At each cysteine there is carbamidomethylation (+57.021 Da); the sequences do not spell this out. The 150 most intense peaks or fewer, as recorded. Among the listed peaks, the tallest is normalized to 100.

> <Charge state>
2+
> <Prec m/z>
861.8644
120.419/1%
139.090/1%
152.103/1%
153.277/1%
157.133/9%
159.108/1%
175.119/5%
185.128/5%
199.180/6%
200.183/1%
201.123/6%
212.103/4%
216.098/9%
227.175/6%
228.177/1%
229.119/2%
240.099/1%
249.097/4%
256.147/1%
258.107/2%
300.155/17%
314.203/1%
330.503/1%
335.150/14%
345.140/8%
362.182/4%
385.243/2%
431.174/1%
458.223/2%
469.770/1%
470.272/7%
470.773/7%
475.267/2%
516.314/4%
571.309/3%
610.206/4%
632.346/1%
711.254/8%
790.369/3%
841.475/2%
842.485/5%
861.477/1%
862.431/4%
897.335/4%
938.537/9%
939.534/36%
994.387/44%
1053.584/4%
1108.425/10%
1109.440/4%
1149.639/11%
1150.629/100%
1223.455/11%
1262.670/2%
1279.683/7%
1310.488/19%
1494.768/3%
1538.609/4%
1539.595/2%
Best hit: AIDLSDNPWTCDCR, 99%
Calculated mass: 1721.7138 Da
Precursor error: +0.3 ppm
Backbone bonds with an ion: 11 of 13
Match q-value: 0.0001
Measured neutral mass: 1721.714 Da
Order not fixed by the main ion series: A1-I2, C11-D12
Peak annotations: 175.119 is y1; 335.150 is y2; 610.206 is y4; 711.254 is y5; 897.335 is y6; 994.387 is y7; 1108.425 is y8; 1223.455 is y9; 1310.488 is y10; 1538.609 is y12; 185.128 is b2; 300.155 is b3; 157.133 is a2; 431.174 is DLSD internal

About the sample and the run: Organisms in this study: Spodoptera frugiperda and Trichoplusia ni. The sample: strain: High Five; material: cells; extract: tryptic peptides, high pH reversed-phase prefractionated; method: MaxQuant Andromeda peak list, HCD FTMS. Digestion of the proteins employed trypsin. Fragments with a clear isotope pattern were recalculated as singly charged ions.